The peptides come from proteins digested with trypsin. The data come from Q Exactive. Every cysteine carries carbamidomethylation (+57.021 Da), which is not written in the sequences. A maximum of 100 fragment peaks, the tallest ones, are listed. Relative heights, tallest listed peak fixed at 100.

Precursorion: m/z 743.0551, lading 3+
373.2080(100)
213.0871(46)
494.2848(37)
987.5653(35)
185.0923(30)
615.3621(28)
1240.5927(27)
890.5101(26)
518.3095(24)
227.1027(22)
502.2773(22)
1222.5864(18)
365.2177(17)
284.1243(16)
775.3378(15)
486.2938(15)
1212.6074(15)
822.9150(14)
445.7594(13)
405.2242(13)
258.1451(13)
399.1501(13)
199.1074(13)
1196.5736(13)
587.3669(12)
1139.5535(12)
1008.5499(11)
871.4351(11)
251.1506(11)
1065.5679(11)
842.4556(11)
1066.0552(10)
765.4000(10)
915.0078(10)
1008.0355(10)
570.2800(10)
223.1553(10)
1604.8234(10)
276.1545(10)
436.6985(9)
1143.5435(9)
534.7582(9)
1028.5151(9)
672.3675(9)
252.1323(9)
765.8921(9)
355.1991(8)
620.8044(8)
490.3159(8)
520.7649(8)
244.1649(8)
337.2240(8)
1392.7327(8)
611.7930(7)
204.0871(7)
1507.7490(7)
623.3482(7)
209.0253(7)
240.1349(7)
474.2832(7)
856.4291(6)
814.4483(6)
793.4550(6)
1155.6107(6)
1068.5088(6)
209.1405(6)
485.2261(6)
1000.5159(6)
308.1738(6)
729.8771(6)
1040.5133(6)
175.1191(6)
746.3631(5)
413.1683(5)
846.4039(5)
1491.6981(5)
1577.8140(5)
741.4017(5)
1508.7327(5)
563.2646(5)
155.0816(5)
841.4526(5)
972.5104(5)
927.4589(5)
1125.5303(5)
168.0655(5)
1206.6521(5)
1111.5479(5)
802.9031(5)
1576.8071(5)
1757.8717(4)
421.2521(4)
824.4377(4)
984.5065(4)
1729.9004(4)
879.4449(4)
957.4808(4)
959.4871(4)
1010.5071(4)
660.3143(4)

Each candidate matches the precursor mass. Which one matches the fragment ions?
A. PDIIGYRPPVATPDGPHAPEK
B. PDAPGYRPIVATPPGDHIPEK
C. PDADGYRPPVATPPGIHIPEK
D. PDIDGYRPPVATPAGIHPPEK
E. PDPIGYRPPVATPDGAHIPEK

PDADGYRPPVATPPGIHIPEK (C).

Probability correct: 0.99
Assigned peaks: 155.0816 is internal-PG; 185.0923 is a2; 199.1074 is internal-TP; 213.0871 is b2; 223.1553 is internal-IH-28; 227.1027 is internal-PE; 251.1506 is internal-IH; 252.1323 is internal-PPG; 258.1451 is y2-18; 276.1545 is y2; 284.1243 is b3; 308.1738 is internal-GIH; 355.1991 is y3-18; 365.2177 is internal-PPVA; 373.2080 is y3; 399.1501 is b4; 405.2242 is internal-PGIH; 436.6985 is b8^2; 445.7594 is y8^2; 485.2261 is b9^2; 486.2938 is y4; 494.2848 is y9^2; 502.2773 is internal-PPGIH; 518.3095 is internal-PGIHI; 534.7582 is b10^2; 570.2800 is b11^2; 611.7930 is b12-18^2; 615.3621 is internal-PPGIHI; 620.8044 is b12^2; 623.3482 is y5; 660.3143 is b13-18^2; 746.3631 is b15^2; 775.3378 is b7; 793.4550 is y7; 802.9031 is b16^2; 871.4351 is b17^2; 890.5101 is y8; 915.0078 is y17^2; 972.5104 is y18^2; 987.5653 is y9; 1008.0355 is y19^2; 1040.5133 is a10; 1065.5679 is y20^2; 1068.5088 is b10; 1111.5479 is a11; 1139.5535 is b11; 1212.6074 is a12; 1222.5864 is b12-18; 1240.5927 is b12; 1576.8071 is a16; 1577.8140 is a16+i; 1604.8234 is b16